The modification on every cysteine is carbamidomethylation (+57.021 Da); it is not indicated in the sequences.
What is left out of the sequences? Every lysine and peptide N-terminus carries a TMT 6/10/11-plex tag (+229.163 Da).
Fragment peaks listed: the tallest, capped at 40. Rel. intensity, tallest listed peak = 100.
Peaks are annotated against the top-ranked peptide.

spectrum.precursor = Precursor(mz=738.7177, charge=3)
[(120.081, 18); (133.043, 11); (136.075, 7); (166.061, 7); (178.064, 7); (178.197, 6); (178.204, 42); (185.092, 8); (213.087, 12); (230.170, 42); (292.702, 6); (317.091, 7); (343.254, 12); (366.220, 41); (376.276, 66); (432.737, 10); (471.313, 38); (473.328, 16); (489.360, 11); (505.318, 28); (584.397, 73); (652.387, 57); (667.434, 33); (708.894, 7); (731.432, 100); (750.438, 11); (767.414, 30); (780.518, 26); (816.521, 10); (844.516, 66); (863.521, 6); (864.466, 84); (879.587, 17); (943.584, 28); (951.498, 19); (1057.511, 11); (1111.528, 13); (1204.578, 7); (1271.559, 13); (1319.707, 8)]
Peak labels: 376.276 (y(1) +K); 505.318 (y(2) +E); 652.387 (y(3) +F); 767.414 (y(4) +D); 864.466 (y(5) +P); 432.737 (y(5)(2+)); 951.498 (y(6) +S); 1111.528 (y(7) +C); 1271.559 (y(8) +C); 343.254 (b(1) +I); 471.313 (b(2) +Q); 584.397 (b(3) +L); 731.432 (b(4) +M[+15.9949]); 844.516 (b(5) +I); 943.584 (b(6) +V); 667.434 (b(4)-CH4SO); 780.518 (b(5)-CH4SO); 879.587 (b(6)-CH4SO); 816.521 (a(5)); 185.092 (int. SP); 213.087 (int. PD); 120.081 (imm(F)); 133.043 (imm(C(cam))); 230.170 (intact tag)
Top candidate: IQLM[+15.9949]IVCCSPDFEK (0.99)
Theoretical neutral mass: 2213.1300 Da | Explained intensity: 80% | Bonds covered: 13 of 13 | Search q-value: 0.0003 | Protein: Glutathione S-transferase Mu 3 (Gstm3, P19639) | Position in protein: 109-122 | Organism: Mus musculus | Order not fixed by the main ion series: none

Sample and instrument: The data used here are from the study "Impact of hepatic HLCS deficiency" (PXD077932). The sample material stems from Mus musculus. The sample: run type: fraction series; material: liver; genotype: Hlcs floxed; time: 24 h fasted; tmt mix: eGFP-injected control and iCre-injected Hlcs liver knockout; fraction: 9. Protease: trypsin. Recorded with HCD fragmentation (instrument: Orbitrap Fusion Lumos).